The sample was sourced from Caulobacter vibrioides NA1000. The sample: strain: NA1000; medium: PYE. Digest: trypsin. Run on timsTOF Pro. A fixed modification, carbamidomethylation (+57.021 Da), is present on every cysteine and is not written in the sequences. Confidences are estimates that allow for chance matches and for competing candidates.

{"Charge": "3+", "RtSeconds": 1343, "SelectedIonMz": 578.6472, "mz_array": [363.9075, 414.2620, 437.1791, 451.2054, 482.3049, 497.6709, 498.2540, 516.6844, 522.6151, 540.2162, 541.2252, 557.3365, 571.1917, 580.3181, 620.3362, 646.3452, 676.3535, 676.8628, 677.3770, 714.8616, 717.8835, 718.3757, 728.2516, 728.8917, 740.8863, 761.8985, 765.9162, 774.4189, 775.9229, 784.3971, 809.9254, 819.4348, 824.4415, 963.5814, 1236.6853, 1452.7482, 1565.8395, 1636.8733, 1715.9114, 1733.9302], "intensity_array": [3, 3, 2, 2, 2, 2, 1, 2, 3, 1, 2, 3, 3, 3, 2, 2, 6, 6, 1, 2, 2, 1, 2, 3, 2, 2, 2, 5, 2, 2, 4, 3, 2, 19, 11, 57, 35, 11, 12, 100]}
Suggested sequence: PAITDGTDHIRPATLR (0.90)
Modified residues: none; Chemical formula: C74H124N24O24; Theoretical neutral mass: 1732.9220 Da; Backbone bonds with an ion: 7 of 15; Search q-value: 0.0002; From protein: TonB-dependent outer membrane receptor (CCNA_01738, A0A0H3C848); Residues: 87-102; Taxon: Caulobacter vibrioides; Precursor neutral mass: 1732.920 Da; Stretches of unproven order: G6-D8, H9-R11, P12-R16
Peak identities:
mz,ion
498.2540,b5
522.6151,y14^3
557.3365,y5
676.3535,y12^2
714.8616,b14-H2O^2
717.8835,y13-H2O^2
718.3757,y13-NH3^2
774.4189,y14-H2O^2
809.9254,y15-H2O^2
963.5814,y8
1236.6853,y11
1452.7482,y13
1565.8395,y14
1636.8733,y15
1733.9302,precursor